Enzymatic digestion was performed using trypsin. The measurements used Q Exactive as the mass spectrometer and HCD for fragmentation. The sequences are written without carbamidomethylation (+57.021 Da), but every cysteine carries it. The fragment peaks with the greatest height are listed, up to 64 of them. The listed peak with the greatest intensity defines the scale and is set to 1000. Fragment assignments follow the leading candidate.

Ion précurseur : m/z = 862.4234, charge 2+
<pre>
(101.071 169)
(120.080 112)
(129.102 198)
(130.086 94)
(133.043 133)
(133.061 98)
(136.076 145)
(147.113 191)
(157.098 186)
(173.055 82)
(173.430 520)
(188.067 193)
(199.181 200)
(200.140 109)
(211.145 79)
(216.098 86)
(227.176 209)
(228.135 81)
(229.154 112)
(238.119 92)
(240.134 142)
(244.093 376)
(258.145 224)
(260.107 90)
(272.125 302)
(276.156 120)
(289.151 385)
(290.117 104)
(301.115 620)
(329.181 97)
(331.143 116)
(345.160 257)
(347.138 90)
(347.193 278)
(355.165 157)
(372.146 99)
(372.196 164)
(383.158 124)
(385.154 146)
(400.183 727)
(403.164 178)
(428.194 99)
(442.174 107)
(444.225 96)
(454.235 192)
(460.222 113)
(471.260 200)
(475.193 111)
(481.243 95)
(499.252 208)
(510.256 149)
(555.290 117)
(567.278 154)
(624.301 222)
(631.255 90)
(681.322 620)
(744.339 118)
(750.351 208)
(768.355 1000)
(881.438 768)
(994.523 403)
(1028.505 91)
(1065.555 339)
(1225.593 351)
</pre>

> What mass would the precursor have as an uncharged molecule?
Neutral mass = 2 × (m/z − 1.00728) = 1722.832 Da.

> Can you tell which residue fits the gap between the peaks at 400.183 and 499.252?
The two peaks differ by 99.069; this matches valine (V), residue mass 99.068.

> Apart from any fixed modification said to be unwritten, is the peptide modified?
No, none.

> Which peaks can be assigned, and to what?
101.07 imm Q
129.10 a2
130.09 y1-NH3
133.04 imm C(cam)
136.08 imm Y
147.11 y1
157.10 b2
173.06 int. GD
199.18 int. LL-CO
200.14 int. QV-CO
216.10 int. DQ-CO
227.18 int. LL
228.14 int. QV
244.09 int. DQ
258.15 y2-H2O
260.11 int. VC
272.13 b3
276.16 y2
301.12 int. GDQ
329.18 y3-H2O
331.14 int. VCA
345.16 int. CAL
347.19 y3
383.16 b4-NH3
400.18 b4
471.26 a5
481.24 b5-H2O
499.25 b5
510.26 y4
567.28 y5
624.30 y6
681.32 y7
750.35 y8-H2O
768.36 y8
881.44 y9
994.52 y10
1065.56 y11
1225.59 y12

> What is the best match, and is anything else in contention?
VGDQVCALLSGGGYAEK
Estimated probability: 99%

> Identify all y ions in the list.
y1, y2, y3, y4, y5, y6, y7, y8, y9, y10, y11 and y12.

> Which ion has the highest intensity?
The ion y8 accounts for m/z 768.355: the last 8 residues (SGGGYAEK), charge 1+.

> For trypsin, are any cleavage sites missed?
None.